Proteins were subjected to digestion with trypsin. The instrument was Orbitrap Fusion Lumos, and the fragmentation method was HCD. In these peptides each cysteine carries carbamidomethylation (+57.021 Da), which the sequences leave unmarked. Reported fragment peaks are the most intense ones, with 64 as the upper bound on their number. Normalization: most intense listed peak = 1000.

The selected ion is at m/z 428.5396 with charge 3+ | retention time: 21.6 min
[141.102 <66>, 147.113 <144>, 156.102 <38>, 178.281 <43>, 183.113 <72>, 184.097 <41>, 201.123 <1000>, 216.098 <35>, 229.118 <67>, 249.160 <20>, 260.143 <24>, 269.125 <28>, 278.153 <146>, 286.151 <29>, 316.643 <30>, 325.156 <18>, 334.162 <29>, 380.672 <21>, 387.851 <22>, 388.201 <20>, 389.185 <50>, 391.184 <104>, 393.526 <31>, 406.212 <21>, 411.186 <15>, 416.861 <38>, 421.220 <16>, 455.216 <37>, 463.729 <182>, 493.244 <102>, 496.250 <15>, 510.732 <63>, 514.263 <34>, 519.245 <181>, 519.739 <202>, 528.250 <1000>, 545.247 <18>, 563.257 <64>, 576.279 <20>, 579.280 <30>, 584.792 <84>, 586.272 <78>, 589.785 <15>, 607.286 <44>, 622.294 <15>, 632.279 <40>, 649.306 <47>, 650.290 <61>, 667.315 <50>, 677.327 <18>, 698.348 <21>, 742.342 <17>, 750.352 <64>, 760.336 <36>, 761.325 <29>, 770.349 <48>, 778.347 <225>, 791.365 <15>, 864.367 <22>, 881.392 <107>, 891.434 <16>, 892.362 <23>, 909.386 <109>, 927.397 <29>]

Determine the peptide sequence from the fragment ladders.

For the precursor at m/z 428.5396 in charge state 3+, the neutral mass is 1282.597 Da.

From a start of water plus a proton (19.018), the y ions read from the C-terminal end:
y1 147.113: +128.095 = K
y2 278.153: +131.040 = M
y3 406.212: +128.059 = Q
y4 493.244: +87.032 = S
y5 607.286: +114.042 = N
y6 770.349: +163.063 = Y
Subtracting the last y ion from MH+: 513.26 = a gap, not read here

b ions: N-terminus first, starting mass one proton (1.007):
b2 229.118: +228.111 = a gap (could be D + L/I, or E + V, or M + P, in either order)
b4 514.263: +285.145 = a gap (could be E + R, or V + W, in either order)
b5 677.327: +163.064 = Y
b6 791.365: +114.038 = N

What the steps support is <gap 228.111><gap 285.145>YNSQMK; they leave the rest open.

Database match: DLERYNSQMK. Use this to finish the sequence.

228.111: DL, 228.111 by calculation
285.145: ER, 285.144 by calculation
The peptide's calculated mass is 1282.598 Da.

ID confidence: high
Fragment ions: 201.123 [a2], 528.250 [y8 2+], 519.739 [y8-NH3 2+], 463.729 [y7 2+], 519.245 [y8-H2O 2+], 278.153 [y2], 147.113 [y1], 493.244 [y4], 584.792 [y9 2+], 229.118 [b2], 563.257 [internal ERYN], 389.185 [y3-NH3], 770.349 [y6], 607.286 [y5], 455.216 [y7-NH3 2+], 216.098 [internal SQ], 514.263 [b4], 286.151 [internal ER], 260.143 [y2-H2O], 406.212 [y3], 388.201 [y3-H2O], 576.279 [y9-NH3 2+], 677.327 [b5], 791.365 [b6], 496.250 [b4-H2O]